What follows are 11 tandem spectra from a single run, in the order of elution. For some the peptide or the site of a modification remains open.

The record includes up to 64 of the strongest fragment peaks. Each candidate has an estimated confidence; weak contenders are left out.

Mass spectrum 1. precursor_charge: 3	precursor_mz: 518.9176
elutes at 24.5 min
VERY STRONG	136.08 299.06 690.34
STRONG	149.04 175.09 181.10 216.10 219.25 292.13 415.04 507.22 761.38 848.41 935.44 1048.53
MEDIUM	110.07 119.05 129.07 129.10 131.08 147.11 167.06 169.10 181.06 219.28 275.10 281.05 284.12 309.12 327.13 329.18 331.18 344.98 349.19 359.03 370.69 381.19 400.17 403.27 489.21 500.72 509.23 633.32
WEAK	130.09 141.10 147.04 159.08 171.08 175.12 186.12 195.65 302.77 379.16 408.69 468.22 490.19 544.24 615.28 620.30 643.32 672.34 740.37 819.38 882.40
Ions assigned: 136.08 -> imm. Y | 690.34 -> y6 | 216.10 -> internal-QS | 292.13 -> b2 | 935.44 -> y9 | 848.41 -> y8 | 761.38 -> y7 | 507.22 -> b4 | 1048.53 -> y10 | 329.18 -> internal-SQL | 403.27 -> y3 | 633.32 -> y5 | 275.10 -> b2-NH3 | 129.10 -> y1-H2O | 381.19 -> y7++ | 147.11 -> y1 | 131.08 -> internal-SA-CO | 129.07 -> internal-AG | 489.21 -> b4-H2O | 130.09 -> y1-NH3 | 379.16 -> b3 | 672.34 -> y6-H2O | 159.08 -> internal-SA | 620.30 -> b5 | 468.22 -> y9++ | 490.19 -> b4-NH3
Peptide candidates: {"YQSQLSSAGDDK(cam)AK": 0.75}

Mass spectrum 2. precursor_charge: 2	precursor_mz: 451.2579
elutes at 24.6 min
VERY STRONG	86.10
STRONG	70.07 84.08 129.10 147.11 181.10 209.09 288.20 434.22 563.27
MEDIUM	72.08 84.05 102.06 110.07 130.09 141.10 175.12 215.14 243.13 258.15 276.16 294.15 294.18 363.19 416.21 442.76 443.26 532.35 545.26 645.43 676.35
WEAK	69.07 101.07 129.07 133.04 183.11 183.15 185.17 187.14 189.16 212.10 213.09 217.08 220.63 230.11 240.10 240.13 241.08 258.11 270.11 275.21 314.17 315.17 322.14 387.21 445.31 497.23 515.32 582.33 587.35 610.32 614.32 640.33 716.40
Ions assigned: 86.10 -> imm. L/I | 84.08 -> imm. K-NH3 | 288.20 -> y2 | 294.18 -> y5++ | 175.12 -> y1 | 587.35 -> y5 | 614.32 -> b5 | 315.17 -> b2
Peptide candidates: {"KE(cam)IADLR": 0.20, "K(cam)EIADLR": 0.05}

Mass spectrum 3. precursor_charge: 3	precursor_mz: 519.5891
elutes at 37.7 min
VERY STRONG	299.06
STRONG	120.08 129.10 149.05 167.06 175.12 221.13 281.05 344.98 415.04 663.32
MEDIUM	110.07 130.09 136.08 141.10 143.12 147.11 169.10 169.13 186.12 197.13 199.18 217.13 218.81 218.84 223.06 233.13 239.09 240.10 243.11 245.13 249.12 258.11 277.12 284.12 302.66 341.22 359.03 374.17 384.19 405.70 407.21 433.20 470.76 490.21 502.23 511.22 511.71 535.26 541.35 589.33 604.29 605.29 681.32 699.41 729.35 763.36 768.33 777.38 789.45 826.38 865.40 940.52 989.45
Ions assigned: 663.32 -> y6 | 175.12 -> y1 | 136.08 -> imm. Y | 826.38 -> y7 | 535.26 -> y4 | 989.45 -> y8 | 407.21 -> y3 | 729.35 -> y12++ | 197.13 -> b2 | 169.13 -> a2
Peptide candidates: {"VPADK(cam)YYGAQTMR": 0.35}

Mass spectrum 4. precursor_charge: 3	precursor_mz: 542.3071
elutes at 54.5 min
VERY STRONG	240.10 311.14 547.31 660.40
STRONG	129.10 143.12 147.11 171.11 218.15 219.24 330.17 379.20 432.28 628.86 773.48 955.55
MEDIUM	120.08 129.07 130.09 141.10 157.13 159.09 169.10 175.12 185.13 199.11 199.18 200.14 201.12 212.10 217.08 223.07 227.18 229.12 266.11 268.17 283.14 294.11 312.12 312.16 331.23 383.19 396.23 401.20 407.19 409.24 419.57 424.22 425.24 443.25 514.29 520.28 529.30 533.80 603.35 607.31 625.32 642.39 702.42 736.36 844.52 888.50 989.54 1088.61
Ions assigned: 143.12 -> a2 | 129.10 -> y1-H2O | 147.11 -> y1 | 628.86 -> y11++ | 171.11 -> b2 | 130.09 -> y1-NH3 | 989.54 -> y8 | 401.20 -> y4-NH3 | 268.17 -> b3 | 603.35 -> y5 | 702.42 -> y6 | 888.50 -> y7 | 159.09 -> imm. W | 1088.61 -> y9
Peptide candidates: {"GLPTPAVTWVK(cam)DGVK": 0.75}

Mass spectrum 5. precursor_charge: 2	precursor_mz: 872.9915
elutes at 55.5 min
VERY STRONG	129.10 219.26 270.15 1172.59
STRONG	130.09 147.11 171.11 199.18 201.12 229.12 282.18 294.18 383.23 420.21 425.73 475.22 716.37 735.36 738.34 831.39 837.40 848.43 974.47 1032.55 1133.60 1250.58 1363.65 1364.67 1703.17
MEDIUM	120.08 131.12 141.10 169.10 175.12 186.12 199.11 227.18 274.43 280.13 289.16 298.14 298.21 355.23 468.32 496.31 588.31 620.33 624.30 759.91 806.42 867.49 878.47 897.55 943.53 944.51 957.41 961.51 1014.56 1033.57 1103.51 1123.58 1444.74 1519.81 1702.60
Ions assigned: 129.10 -> y1-H2O | 1133.60 -> y11 | 199.18 -> a2 | 735.36 -> y7 | 1032.55 -> y10 | 147.11 -> y1 | 848.43 -> y8 | 130.09 -> y1-NH3 | 420.21 -> y4 | 620.33 -> y6 | 227.18 -> b2 | 759.91 -> y14++ | 961.51 -> y9 | 298.21 -> b3 | 1014.56 -> y10-H2O | 897.55 -> b8
Peptide candidates: {"LLAEK(cam)TALLDSLSGEK": 0.65, "LLAE(cam)KTALLDSLSGEK": 0.10}

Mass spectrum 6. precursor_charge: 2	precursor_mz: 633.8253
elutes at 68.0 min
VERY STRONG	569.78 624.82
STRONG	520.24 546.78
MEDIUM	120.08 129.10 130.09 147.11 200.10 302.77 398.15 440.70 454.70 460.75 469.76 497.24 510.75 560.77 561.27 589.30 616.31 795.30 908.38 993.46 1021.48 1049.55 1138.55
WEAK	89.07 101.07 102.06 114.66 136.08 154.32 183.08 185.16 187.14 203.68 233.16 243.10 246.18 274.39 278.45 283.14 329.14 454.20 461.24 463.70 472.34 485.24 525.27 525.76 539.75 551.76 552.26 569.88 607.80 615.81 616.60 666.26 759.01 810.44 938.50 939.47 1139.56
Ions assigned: 624.82 -> precursor-H2O++ | 129.10 -> y1-H2O | 908.38 -> b7 | 147.11 -> y1 | 130.09 -> y1-NH3 | 795.30 -> b6 | 469.76 -> y7++ | 460.75 -> y7-H2O++ | 589.30 -> y9-H2O++ | 200.10 -> b2 | 1021.48 -> b8 | 993.46 -> a8 | 246.18 -> y2 | 525.76 -> y8-NH3++ | 525.27 -> y8-H2O++ | 101.07 -> imm. Q | 183.08 -> b2-NH3 | 938.50 -> y7 | 461.24 -> y7-NH3++ | 102.06 -> imm. E | 472.34 -> y4 | 329.14 -> b3
Peptide candidates: {"AQELWELIVK and a calcium ion in place of two protons (+37.947 Da), position not fixed by the fragments": 0.90}

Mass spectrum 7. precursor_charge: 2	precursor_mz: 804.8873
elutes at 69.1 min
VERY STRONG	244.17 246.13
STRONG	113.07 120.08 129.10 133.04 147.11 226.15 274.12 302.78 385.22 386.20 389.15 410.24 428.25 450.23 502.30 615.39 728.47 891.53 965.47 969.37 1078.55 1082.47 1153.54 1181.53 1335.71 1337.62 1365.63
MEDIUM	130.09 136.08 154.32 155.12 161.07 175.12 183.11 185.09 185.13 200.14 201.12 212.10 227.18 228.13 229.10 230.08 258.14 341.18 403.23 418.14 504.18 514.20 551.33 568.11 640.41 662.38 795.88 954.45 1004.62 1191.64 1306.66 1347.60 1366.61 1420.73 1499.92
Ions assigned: 244.17 -> y2 | 428.25 -> y4 | 1153.54 -> a11 | 1181.53 -> b11 | 965.47 -> y9 | 969.37 -> b9 | 129.10 -> y1-H2O | 1078.55 -> y10 | 147.11 -> y1 | 1365.63 -> b13 | 1082.47 -> b10 | 410.24 -> y4-H2O | 1337.62 -> a13 | 226.15 -> y2-H2O | 161.07 -> a2 | 795.88 -> precursor-H2O++ | 1347.60 -> b13-H2O | 418.14 -> b4 | 130.09 -> y1-NH3 | 230.08 -> internal-ND | 1306.66 -> y12 | 1420.73 -> y13 | 1191.64 -> y11 | 227.18 -> internal-LL | 640.41 -> y6 | 514.20 -> b5-NH3
Peptide candidates: {"GMNDLLGMDLVPSPK plus a sodium ion in place of a proton (+21.982 Da), site not determined": 0.90}
Taxon: Drosophila melanogaster

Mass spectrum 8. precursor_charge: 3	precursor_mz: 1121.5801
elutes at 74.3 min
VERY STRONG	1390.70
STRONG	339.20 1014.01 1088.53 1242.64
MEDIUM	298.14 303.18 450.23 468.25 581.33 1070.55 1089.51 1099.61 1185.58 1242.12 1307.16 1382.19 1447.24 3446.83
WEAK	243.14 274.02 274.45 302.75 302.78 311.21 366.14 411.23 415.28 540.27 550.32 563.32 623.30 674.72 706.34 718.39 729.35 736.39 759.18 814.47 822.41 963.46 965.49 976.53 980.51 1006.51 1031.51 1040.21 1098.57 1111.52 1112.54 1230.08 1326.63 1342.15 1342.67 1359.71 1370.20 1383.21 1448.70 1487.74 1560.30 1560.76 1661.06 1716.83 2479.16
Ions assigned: 1390.70 -> y25++ | 339.20 -> internal-LPQ | 1014.01 -> y18++ | 468.25 -> b4 | 1242.12 -> y22++ | 1185.58 -> y21++ | 1099.61 -> y9 | 1447.24 -> y26++ | 450.23 -> b4-H2O | 303.18 -> y2 | 581.33 -> b5 | 1070.55 -> y19++ | 1382.19 -> y25-NH3++ | 298.14 -> internal-PAE | 1342.15 -> y24++ | 1040.21 -> y28+++ | 563.32 -> b5-H2O | 814.47 -> y7 | 411.23 -> internal-LPAE | 1112.54 -> y20-NH3++ | 965.49 -> y17++ | 550.32 -> y9++
Peptide candidates: {"ELPQLPAELETIPEASEAVEDREGLVIEQR via the M+2 peak": 0.90}
Modified residues: none; Theoretical neutral mass: 3359.7096 Da; Share of listed intensity explained: 62%; Taxon: Drosophila melanogaster

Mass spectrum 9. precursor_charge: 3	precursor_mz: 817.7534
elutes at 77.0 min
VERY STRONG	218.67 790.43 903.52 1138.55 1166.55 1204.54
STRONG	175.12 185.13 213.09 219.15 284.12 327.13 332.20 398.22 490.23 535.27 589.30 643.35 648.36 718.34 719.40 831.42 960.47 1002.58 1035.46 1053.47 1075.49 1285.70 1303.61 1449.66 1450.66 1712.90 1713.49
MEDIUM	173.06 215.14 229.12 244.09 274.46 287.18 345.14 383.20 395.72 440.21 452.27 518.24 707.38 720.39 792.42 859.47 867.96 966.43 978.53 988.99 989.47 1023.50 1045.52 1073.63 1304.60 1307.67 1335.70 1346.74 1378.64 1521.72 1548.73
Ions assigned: no assignments
Peptide candidates: none found

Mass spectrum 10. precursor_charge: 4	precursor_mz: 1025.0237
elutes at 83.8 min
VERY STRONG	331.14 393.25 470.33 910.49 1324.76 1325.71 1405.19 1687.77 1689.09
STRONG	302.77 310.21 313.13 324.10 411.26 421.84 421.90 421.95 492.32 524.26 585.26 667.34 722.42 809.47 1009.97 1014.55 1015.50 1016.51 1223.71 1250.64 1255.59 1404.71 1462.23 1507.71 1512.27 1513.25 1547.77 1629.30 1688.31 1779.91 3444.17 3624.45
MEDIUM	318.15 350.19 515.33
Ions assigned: 331.14 -> b3 | 910.49 -> y8 | 1324.76 -> y12 | 470.33 -> y4 | 809.47 -> y7 | 722.42 -> y6 | 1223.71 -> y11 | 524.26 -> b5-NH3 | 310.21 -> internal-PIV | 1404.71 -> y26++ | 313.13 -> b3-H2O
Peptide candidates: {"QAMPIVTVYATLGDDGVAHC(cam)ITETEVTTVITSHDLLPK via the M+1 peak": 0.60}

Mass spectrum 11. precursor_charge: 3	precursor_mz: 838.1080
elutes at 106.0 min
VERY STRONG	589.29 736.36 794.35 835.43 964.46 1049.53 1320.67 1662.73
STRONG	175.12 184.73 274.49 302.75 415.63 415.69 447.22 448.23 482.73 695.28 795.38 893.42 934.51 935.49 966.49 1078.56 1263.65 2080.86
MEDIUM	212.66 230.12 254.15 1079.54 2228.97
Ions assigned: 1049.53 -> y9 | 736.36 -> y6 | 589.29 -> y5 | 835.43 -> y7 | 1320.67 -> y12 | 175.12 -> y1 | 795.38 -> b7 | 934.51 -> y8 | 1263.65 -> y11 | 1078.56 -> b10
Peptide candidates: {"QHMLADVVAIIGTLDVVFGEIDR via the M+1 peak": 0.40, "Q(deam)HMLADVVAIIGTLDVVFGEIDR": 0.10}

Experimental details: Sample origin: Drosophila melanogaster. The sample: material: flight muscle. Digestion enzyme: trypsin. Instrument = Q Exactive HF; fragmentation = HCD.